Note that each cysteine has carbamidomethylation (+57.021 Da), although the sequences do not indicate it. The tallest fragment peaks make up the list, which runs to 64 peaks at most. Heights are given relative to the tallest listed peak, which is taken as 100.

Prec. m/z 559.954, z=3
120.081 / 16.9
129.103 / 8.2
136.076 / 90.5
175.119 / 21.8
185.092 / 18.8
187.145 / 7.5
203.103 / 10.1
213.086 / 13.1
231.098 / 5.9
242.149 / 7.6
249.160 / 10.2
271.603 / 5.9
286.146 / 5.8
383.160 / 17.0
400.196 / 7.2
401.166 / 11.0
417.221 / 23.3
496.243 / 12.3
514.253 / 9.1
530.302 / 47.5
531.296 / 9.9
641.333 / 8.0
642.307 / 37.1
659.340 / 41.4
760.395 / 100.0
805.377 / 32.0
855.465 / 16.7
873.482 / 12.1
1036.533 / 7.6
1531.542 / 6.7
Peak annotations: [(136.076, "Y immonium"), (175.119, "y1"), (185.092, "a2"), (203.103, "internal-TE-CO"), (213.086, "b2"), (231.098, "internal-TE"), (242.149, "internal-LQ"), (286.146, "y2-NH3"), (383.160, "b4-H2O"), (400.196, "y3-NH3"), (401.166, "b4"), (417.221, "y3"), (496.243, "b5-H2O"), (514.253, "b5"), (530.302, "y4"), (641.333, "y5-H2O"), (642.307, "b6"), (659.340, "y5"), (760.395, "y6"), (805.377, "b7"), (855.465, "y7-H2O"), (873.482, "y7"), (1036.533, "y8")]
Candidate peptides: {"DPSTLQYLTEINQR": 0.99}
Molecular formula: C72H116N20O26; Monoisotopic mass: 1676.8370 Da; Explained intensity: 89%; Source protein: Basic 7S globulin-like (OLEA9_A000462, A0A8S0VLB5); Location: 40-53; Order not fixed by the main ion series: D1-P2, S3-T4, N12-Q13

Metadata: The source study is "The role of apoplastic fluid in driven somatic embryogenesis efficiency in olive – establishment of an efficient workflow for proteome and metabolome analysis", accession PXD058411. Biological source: Olea europaea subsp. europaea. Digested with trypsin. Tandem mass spectra were obtained on Orbitrap Exploris 240.